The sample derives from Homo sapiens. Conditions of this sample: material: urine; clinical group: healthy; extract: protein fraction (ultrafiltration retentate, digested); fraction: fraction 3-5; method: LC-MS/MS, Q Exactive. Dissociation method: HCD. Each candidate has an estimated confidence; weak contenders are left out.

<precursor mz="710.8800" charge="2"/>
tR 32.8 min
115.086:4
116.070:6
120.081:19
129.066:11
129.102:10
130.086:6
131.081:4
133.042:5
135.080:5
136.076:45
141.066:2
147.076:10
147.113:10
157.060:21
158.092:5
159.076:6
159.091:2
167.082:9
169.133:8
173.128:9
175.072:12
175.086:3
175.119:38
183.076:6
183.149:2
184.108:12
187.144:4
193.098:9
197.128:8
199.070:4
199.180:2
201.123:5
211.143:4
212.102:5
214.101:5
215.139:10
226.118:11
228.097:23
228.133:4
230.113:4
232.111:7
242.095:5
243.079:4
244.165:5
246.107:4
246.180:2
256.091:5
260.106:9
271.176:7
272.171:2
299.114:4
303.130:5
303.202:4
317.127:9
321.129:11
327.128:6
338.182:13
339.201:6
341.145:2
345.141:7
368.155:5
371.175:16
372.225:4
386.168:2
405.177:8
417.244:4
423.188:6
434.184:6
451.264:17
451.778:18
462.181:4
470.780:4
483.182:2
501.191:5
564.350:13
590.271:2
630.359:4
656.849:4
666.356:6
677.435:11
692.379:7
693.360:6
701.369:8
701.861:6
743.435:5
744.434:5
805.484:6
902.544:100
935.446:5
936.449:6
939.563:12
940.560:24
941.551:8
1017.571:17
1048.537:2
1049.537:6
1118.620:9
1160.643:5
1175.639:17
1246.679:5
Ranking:
#1 SSAGTDPQLLLYR (90%)
Mods: none
Formula: C62H101N17O21
Calculated monoisotopic mass: 1419.7358 Da
Error: +6.8 ppm
Bond coverage: 11 of 12
Protein match: Chondroitin sulfate proteoglycan 4 (CSPG4, Q6UVK1)
Protein's organism: Homo sapiens
Observed mass: 1419.745 Da
Fragment annotation: 902.544 (y7); 136.076 (imm. Y); 175.119 (y1); 228.097 (b3-H2O); 157.060 (b2-H2O); 451.778 (y7++); 451.264 (y3); 1017.571 (y8); 1175.639 (y10); 564.350 (y4); 338.182 (y2); 175.072 (b2); 677.435 (y5); 129.066 (internal AG); 226.118 (internal PQ); 147.076 (a2); 1118.620 (y9); 345.141 (internal AGTD); 805.484 (y6); 339.201 (internal PQL); 159.076 (internal SA); 303.130 (b4); 501.191 (b6-H2O); 1246.679 (y11); 212.102 (internal AGT-H2O); 158.092 (y1-NH3); 246.107 (b3); 131.081 (internal SA-CO); 230.113 (internal AGT); 386.168 (b5-H2O); 341.145 (internal DPQ); 141.066 (internal SA-H2O)